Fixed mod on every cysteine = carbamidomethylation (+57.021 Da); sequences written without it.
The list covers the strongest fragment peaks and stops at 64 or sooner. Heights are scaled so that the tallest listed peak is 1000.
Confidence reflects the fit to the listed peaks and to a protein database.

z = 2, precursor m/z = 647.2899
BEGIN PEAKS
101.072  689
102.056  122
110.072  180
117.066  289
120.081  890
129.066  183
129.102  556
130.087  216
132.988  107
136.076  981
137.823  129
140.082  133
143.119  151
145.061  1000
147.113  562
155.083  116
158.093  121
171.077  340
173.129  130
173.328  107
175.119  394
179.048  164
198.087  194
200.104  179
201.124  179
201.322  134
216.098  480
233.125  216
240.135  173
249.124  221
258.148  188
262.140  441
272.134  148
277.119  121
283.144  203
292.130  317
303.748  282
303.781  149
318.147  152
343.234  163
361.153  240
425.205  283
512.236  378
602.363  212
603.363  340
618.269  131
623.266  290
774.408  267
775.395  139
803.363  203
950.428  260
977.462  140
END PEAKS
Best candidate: SGAQFYQSYDK
Probability correct: 99%
Also possible: none close
Modifications: none | Mass error: -1.6 ppm | Matched intensity: 58% | Backbone bonds with an ion: 8 of 10 | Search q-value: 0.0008 | Source protein: Phosphatidylinositol 5-phosphate 4-kinase, isoform A (PIP4K, Q8SXX1) | Protein positions: 128-138 | Organism: Drosophila melanogaster | Order taken from the database: S1-G2, Y6-Q7
Ion assignments:
  147.113 y1+
  262.140 y2+
  425.205 y3+
  512.236 y4+
  803.363 y6+
  950.428 y7+
  145.061 b2+
  216.098 b3+
  129.102 y1-H2O+
  130.087 y1-NH3+
  623.266 y5-NH3+
  198.087 b3-H2O+
  117.066 a2+
  129.066 int GA
  200.104 int AQ
  292.130 int YQ
  101.072 imm. Q
  120.081 imm. F
  136.076 imm. Y

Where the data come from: Species: Drosophila melanogaster. Experimental condition: extract: affinity pull-down. The enzyme used for digestion was trypsin. Peptides were fragmented with HCD and the spectra were recorded on Q Exactive.